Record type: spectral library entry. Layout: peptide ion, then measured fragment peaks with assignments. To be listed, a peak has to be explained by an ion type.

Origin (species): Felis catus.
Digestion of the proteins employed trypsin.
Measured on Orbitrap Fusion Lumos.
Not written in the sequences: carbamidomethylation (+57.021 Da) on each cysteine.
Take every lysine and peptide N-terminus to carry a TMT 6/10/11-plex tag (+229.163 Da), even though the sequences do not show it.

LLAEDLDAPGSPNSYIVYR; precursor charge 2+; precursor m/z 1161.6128
```text
mz=175.118; y=14; id=y(1)
mz=212.102; y=5; id=PN internal
mz=230.170; y=61; id=tag ion
mz=281.124; y=4; id=SPN-H2O internal
mz=299.134; y=8; id=SPN internal
mz=315.259; y=32; id=a(1)
mz=321.155; y=6; id=y(2)-NH3
mz=338.182; y=5; id=y(2)
mz=343.254; y=62; id=b(1)
mz=428.343; y=12; id=a(2)
mz=437.250; y=7; id=y(3)
mz=456.338; y=53; id=b(2)
mz=462.198; y=5; id=PNSY internal
mz=499.380; y=4; id=a(3)
mz=527.374; y=35; id=b(3)
mz=550.334; y=7; id=y(4)
mz=575.281; y=7; id=PNSYI internal
mz=628.421; y=7; id=a(4)
mz=656.417; y=28; id=b(4)
mz=771.443; y=72; id=b(5)
mz=800.427; y=7; id=y(6)
mz=884.528; y=18; id=b(6)
mz=897.447; y=5; id=y(7)-NH3
mz=981.536; y=5; id=b(7)-H2O
mz=999.554; y=100; id=b(7)
mz=1011.522; y=22; id=y(8)
mz=1070.590; y=44; id=b(8)
mz=1098.558; y=6; id=y(9)
mz=1152.598; y=7; id=parent-H2O 2+
mz=1155.578; y=10; id=y(10)
mz=1224.658; y=6; id=b(10)
mz=1235.600; y=4; id=y(11)-NH3
mz=1252.629; y=62; id=y(11)
mz=1293.675; y=6; id=b(11)-H2O
mz=1305.650; y=7; id=y(12)-H2O
mz=1311.698; y=12; id=b(11)
mz=1323.665; y=92; id=y(12)
mz=1438.689; y=15; id=y(13)
mz=1551.773; y=20; id=y(14)
mz=1666.801; y=10; id=y(15)
mz=1866.891; y=6; id=y(17)
```
Confidence: almost certain, 99%

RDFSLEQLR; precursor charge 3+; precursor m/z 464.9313
```text
mz=101.071; y=16; id=immonium Q
mz=102.055; y=12; id=immonium E
mz=112.086; y=13; id=immonium R-NH3
mz=120.080; y=53; id=immonium F
mz=158.092; y=30; id=y(1)-NH3
mz=175.118; y=95; id=y(1)
mz=193.639; y=10; id=b(1) 2+
mz=230.170; y=43; id=tag ion
mz=251.152; y=69; id=b(2) 2+
mz=271.176; y=13; id=y(2)-NH3
mz=288.202; y=12; id=y(2)
mz=368.202; y=18; id=b(4) 2+
mz=399.234; y=8; id=y(3)-NH3
mz=416.233; y=24; id=b(5)-NH3 2+
mz=416.261; y=46; id=y(3)
mz=424.744; y=26; id=b(5) 2+
mz=458.927; y=23; id=parent-H2O 3+
mz=484.271; y=57; id=b(2)-NH3
mz=489.265; y=100; id=b(6) 2+
mz=527.293; y=18; id=y(4)-H2O
mz=544.784; y=10; id=b(7)-NH3 2+
mz=545.303; y=85; id=y(4)
mz=553.295; y=74; id=b(7) 2+
mz=631.339; y=30; id=b(3)-NH3
mz=658.387; y=40; id=y(5)
mz=718.370; y=47; id=b(4)-NH3
mz=745.418; y=27; id=y(6)
mz=831.453; y=12; id=b(5)-NH3
mz=892.485; y=30; id=y(7)
mz=949.527; y=8; id=a(6)
mz=977.522; y=20; id=b(6)
mz=1007.509; y=8; id=y(8)
mz=1105.580; y=9; id=b(7)
```
Confidence: almost certain, 99%

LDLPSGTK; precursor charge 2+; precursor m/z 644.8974
```text
mz=230.169; y=70; id=tag ion
mz=315.259; y=14; id=a(1)
mz=343.253; y=16; id=b(1)
mz=376.275; y=32; id=y(1)
mz=458.280; y=100; id=b(2)
mz=477.323; y=6; id=y(2)
mz=534.343; y=6; id=y(3)
mz=543.369; y=9; id=a(3)
mz=571.363; y=33; id=b(3)
mz=621.374; y=11; id=y(4)
mz=635.887; y=10; id=parent-H2O 2+
mz=718.428; y=85; id=y(5)
mz=831.510; y=43; id=y(6)
mz=946.540; y=12; id=y(7)
```
Confidence: almost certain, 99%

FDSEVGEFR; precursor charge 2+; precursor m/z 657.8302
```text
mz=102.054; y=12; id=immonium E
mz=120.080; y=22; id=immonium F
mz=158.092; y=8; id=y(1)-NH3
mz=175.118; y=37; id=y(1)
mz=230.169; y=100; id=tag ion
mz=305.160; y=19; id=y(2)-NH3
mz=322.186; y=59; id=y(2)
mz=377.237; y=16; id=b(1)
mz=492.263; y=34; id=b(2)
mz=607.314; y=11; id=y(5)
mz=648.823; y=13; id=parent-H2O 2+
mz=680.343; y=15; id=a(4)
mz=708.338; y=24; id=b(4)
mz=807.410; y=12; id=b(5)
mz=823.390; y=36; id=y(7)
mz=864.423; y=22; id=b(6)
mz=965.472; y=15; id=a(7)
mz=993.469; y=53; id=b(7)
```
Confidence: almost certain, 99%